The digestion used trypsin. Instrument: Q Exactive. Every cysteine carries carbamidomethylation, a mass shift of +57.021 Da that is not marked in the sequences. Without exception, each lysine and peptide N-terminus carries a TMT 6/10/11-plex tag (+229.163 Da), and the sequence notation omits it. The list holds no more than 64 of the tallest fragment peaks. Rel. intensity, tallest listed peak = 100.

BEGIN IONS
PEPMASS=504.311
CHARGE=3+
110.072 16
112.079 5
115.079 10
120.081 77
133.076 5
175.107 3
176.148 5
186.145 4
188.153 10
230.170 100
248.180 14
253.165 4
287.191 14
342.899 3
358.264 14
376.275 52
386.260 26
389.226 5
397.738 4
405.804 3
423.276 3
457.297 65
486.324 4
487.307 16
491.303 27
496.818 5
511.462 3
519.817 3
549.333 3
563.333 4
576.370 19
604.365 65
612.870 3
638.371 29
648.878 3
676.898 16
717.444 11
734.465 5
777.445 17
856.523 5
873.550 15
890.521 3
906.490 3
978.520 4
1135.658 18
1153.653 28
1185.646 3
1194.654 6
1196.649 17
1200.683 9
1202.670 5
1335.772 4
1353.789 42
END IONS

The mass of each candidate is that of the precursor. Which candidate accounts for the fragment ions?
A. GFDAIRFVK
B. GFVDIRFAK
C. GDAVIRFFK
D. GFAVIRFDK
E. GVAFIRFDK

Option E: GVAFIRFDK.

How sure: 99%
Ions assigned: whole tag 230.170; imm F 120.081; b4 604.365; b3 457.297; y1 376.275; y3 638.371; y2 491.303; b2 386.260; a4 576.370; y4-NH3 777.445; b6 873.550; b1 287.191; a2 358.264; b5 717.444; b6-NH3 856.523; y4-NH3++ 389.226; y7++ 563.333; y4++ 397.738; y8++ 612.870; y5-NH3 890.521